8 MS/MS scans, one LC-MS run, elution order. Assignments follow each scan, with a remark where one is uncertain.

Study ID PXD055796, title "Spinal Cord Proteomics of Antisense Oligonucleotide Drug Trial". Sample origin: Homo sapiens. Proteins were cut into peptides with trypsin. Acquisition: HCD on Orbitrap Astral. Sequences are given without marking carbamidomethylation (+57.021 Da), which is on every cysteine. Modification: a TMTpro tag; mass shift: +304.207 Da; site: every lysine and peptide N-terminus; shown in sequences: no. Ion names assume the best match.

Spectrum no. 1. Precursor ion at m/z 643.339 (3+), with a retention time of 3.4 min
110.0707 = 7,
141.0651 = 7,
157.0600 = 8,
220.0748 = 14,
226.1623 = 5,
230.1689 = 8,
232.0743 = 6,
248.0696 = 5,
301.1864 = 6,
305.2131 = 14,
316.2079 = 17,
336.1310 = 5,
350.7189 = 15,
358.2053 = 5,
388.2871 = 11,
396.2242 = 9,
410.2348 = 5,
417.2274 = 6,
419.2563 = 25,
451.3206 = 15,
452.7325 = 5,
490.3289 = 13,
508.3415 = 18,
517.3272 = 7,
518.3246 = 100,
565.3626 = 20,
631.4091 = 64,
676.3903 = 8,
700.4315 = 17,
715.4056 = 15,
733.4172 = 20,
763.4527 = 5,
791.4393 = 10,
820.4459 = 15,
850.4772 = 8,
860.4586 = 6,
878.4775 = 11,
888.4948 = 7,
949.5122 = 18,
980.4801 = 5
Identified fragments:
m/z 451.32: y1 +K
m/z 226.16: y1(2+)
m/z 508.34: y2 +G
m/z 565.36: y3 +G
m/z 410.23: y6(2+) +S(-18.01)GQ
m/z 419.26: b1 +N
m/z 518.32: b2 +V
m/z 631.41: b3 +L
m/z 791.44: b4 +C
m/z 878.48: b5 +S
m/z 949.51: b6 +A
m/z 676.39: y4-17
m/z 733.42: y5-17
m/z 860.46: b5-18
m/z 490.33: a2
m/z 850.48: a5
m/z 220.07: internal-CS-28
m/z 232.07: internal-AC
m/z 248.07: internal-CS
m/z 305.21: intact tag
Sequences that fit:
* NVLCSACS(-18.01)GQGGK: 85%
Source protein: DnaJ homolog subfamily A member 2 (DNAJA2, O60884); Taxon: Homo sapiens

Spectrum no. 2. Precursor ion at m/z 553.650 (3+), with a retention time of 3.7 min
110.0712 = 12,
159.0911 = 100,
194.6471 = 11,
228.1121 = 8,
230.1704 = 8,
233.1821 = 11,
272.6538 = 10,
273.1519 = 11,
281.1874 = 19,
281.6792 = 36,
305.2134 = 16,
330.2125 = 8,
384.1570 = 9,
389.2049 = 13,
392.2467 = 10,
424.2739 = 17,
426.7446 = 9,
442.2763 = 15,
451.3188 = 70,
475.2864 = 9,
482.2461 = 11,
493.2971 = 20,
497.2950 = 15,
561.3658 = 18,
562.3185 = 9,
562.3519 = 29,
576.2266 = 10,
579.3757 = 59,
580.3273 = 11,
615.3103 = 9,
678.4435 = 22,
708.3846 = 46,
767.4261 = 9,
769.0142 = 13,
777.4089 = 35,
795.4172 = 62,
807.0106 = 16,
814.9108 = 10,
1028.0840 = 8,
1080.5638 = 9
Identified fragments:
m/z 451.32: y1 +K
m/z 579.38: y2 +Q
m/z 678.44: y3 +V
m/z 392.25: b1 +S
m/z 493.30: b2 +T
m/z 580.33: b3 +S
m/z 708.38: b4 +Q
m/z 795.42: b5 +S
m/z 1080.56: b7 +WV
m/z 561.37: y2-18
m/z 562.35: y2-17
m/z 281.68: y2-17(2+)
m/z 475.29: b2-18
m/z 562.32: b3-18
m/z 777.41: b5-18
m/z 767.43: a5
m/z 159.09: imm. W
m/z 305.21: intact tag
Sequences that fit:
* STSQSWVQK: 99%
Source protein: Band 4.1-like protein 3 (EPB41L3, Q9Y2J2); Taxon: Homo sapiens; Peptide ends: one end was not made by the enzyme

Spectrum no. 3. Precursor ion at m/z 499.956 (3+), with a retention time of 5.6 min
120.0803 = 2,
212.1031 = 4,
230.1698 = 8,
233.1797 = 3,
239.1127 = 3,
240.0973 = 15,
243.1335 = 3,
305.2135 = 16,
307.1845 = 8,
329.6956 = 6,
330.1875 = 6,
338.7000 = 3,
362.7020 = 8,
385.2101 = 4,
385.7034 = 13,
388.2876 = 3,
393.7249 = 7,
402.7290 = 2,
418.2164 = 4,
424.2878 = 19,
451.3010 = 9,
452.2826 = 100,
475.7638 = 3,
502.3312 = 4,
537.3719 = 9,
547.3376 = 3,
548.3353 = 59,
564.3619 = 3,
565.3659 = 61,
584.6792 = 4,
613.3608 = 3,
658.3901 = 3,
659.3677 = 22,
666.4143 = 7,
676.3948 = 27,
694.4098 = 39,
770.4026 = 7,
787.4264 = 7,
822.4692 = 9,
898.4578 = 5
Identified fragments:
m/z 548.34: y2 +N(-17.03)K
m/z 676.39: y3 +Q
m/z 338.70: y3(2+)
m/z 402.73: y4(2+) +Q
m/z 452.28: b1 +F
m/z 565.37: b2 +L
m/z 694.41: b3 +E
m/z 822.47: b4 +Q
m/z 659.37: y3-17
m/z 330.19: y3-17(2+)
m/z 787.43: y4-17
m/z 424.29: a1
m/z 537.37: a2
m/z 666.41: a3
m/z 243.13: internal-LE
m/z 120.08: imm. F
m/z 305.21: intact tag
Sequences that fit:
* FLEQQN(-17.03)K: 75%

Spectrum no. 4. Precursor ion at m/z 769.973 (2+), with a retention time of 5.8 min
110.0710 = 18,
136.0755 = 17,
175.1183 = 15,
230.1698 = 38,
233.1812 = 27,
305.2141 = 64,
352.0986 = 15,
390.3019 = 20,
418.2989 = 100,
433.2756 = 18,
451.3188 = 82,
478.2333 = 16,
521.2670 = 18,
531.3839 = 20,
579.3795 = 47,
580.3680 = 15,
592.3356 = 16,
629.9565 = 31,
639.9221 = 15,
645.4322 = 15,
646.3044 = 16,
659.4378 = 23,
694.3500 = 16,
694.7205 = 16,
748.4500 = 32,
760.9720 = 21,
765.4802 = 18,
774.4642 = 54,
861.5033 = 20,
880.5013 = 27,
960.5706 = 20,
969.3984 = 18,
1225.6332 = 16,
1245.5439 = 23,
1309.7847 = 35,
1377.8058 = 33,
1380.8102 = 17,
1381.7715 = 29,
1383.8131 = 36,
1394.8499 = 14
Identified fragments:
m/z 451.32: y1 +K
m/z 579.38: y2 +Q
m/z 765.48: y4 +SV
m/z 880.50: y5 +D
m/z 418.30: b1 +L
m/z 531.38: b2 +L
m/z 659.44: b3 +Q
m/z 774.46: b4 +D
m/z 861.50: b5 +S
m/z 960.57: b6 +V
m/z 748.45: y4-17
m/z 390.30: a1
m/z 760.97: parent-18(2+)
m/z 305.21: intact tag
Sequences that fit:
* LLQDSVQK: 99%
Source protein: NAC-alpha domain-containing protein 1 (NACAD, O15069); Taxon: Homo sapiens; Peptide ends: one end was not made by the enzyme

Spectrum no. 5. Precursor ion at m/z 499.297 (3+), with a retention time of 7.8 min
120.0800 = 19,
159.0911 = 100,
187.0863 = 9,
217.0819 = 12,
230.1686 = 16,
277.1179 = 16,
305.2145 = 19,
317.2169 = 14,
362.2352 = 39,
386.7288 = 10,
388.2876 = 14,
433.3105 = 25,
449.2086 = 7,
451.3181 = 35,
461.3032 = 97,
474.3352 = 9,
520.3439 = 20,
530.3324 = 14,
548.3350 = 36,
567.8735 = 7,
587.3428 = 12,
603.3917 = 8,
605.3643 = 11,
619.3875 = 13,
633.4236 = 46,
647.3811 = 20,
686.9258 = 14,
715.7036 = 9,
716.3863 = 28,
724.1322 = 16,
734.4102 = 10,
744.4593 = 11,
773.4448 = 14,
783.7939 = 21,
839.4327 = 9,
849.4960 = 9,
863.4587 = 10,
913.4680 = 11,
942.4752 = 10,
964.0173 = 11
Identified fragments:
m/z 451.32: y1 +K
m/z 520.34: y2 +S(-18.01)
m/z 633.42: y3 +L
m/z 317.22: y3(2+)
m/z 849.50: y5 +SE
m/z 362.24: b1 +G
m/z 461.30: b2 +V
m/z 647.38: b3 +W
m/z 734.41: b4 +S
m/z 863.46: b5 +E
m/z 744.46: y4-18
m/z 433.31: a2
m/z 619.39: a3
m/z 217.08: internal-SE
m/z 159.09: imm. W
m/z 305.21: intact tag
Sequences that fit:
* GVWSELS(-18.01)K: 90%
Source protein: Cytoplasmic dynein 1 heavy chain 1 (DYNC1H1, Q14204); Taxon: Homo sapiens

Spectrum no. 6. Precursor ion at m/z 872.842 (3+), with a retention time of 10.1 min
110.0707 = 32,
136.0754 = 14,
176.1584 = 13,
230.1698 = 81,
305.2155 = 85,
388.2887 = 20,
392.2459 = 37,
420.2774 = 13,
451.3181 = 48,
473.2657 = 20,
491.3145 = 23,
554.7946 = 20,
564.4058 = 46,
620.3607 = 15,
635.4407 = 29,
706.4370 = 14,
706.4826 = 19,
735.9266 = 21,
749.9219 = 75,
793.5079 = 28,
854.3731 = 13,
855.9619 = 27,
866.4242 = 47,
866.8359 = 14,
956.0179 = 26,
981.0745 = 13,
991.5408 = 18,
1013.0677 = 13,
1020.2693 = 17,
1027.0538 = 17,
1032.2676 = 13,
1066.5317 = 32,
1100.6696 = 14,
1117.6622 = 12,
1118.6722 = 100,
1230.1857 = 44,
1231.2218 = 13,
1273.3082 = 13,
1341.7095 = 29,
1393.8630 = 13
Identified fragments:
m/z 451.32: y1 +K
m/z 564.41: y2 +L
m/z 635.44: y3 +A
m/z 706.48: y4 +A
m/z 793.51: y5 +S
m/z 1118.67: y8 +PDL
m/z 392.25: b1 +S
m/z 491.31: b2 +V
m/z 620.36: b3 +E
m/z 866.42: b5 +MD
m/z 1066.53: b7 +VT
m/z 749.92: b8(2+) +K
m/z 855.96: b10(2+) +PD
m/z 956.02: b12(2+) +LS
m/z 991.54: b13(2+) +A
m/z 1027.05: b14(2+) +A
m/z 1100.67: y8-18
m/z 866.84: parent-18(3+)
m/z 305.22: intact tag
Sequences that fit:
* SVEMDVTKPDLSAALK: 99%
Source protein: Neurofilament light polypeptide (NEFL, P07196); Taxon: Homo sapiens; Peptide ends: one end was not made by the enzyme

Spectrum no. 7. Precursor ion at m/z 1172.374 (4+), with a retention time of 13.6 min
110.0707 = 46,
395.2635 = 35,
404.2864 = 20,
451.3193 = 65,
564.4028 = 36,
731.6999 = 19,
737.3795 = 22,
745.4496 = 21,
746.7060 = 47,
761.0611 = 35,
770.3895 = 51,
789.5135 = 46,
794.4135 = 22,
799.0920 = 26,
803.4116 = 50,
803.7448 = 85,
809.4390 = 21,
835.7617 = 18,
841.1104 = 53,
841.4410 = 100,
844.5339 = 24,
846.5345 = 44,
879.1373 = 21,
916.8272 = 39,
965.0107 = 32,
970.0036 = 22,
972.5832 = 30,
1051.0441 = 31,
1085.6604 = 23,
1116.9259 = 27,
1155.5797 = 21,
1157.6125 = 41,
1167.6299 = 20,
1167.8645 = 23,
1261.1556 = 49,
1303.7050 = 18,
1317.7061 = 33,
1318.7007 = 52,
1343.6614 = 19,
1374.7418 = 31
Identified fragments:
m/z 451.32: y1 +K
m/z 564.40: y2 +L
m/z 789.51: y4 +PQ
m/z 395.26: y4(2+)
m/z 846.53: y5 +G
m/z 770.39: y12(2+)
m/z 404.29: b1 +V
m/z 745.45: b5
m/z 844.53: b6 +V
m/z 972.58: b7 +Q
m/z 1085.66: b8 +L
m/z 965.01: b15(2+)
m/z 1051.04: b17(2+) +GD
m/z 746.71: b18(3+) +H
m/z 803.41: b20(3+) +AV
m/z 1261.16: b21(2+) +L
m/z 841.11: b21(3+)
m/z 1317.71: b22(2+) +L
m/z 1167.63: parent-17(4+)
m/z 110.07: imm. H
m/z 803.74: b20(3+) isotope
m/z 841.44: b21(3+) isotope
Sequences that fit:
* VAVNGVQLHYQQTGEGDHAVLLLPGMLGSGETDFGPQLK at M+2: 90%
Source protein: Serine hydrolase BPHL (BPHL, Q86WA6); Taxon: Homo sapiens

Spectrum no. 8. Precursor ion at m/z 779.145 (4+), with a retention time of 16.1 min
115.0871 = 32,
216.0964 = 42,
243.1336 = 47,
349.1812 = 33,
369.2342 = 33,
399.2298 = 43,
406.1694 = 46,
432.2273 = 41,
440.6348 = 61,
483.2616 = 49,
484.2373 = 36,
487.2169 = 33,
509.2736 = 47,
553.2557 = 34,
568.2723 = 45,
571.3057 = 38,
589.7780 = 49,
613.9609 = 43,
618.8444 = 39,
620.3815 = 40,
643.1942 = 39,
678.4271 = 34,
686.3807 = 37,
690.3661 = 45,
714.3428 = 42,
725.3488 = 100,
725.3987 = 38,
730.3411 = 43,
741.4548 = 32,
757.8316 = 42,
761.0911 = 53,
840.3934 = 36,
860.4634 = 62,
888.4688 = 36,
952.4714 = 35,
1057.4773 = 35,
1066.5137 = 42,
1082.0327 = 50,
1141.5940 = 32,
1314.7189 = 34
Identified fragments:
m/z 860.46: y8
m/z 509.27: b2 +M(+15.99)G
m/z 725.35: b4 +SE
m/z 952.47: b6 +NL
m/z 1066.51: b7 +N
m/z 1141.59: y11-17
m/z 571.31: y11-17(2+)
Sequences that fit:
* M(+15.99)GSENLNEQLEEFLANIGTSVQNVR at M+1: 60%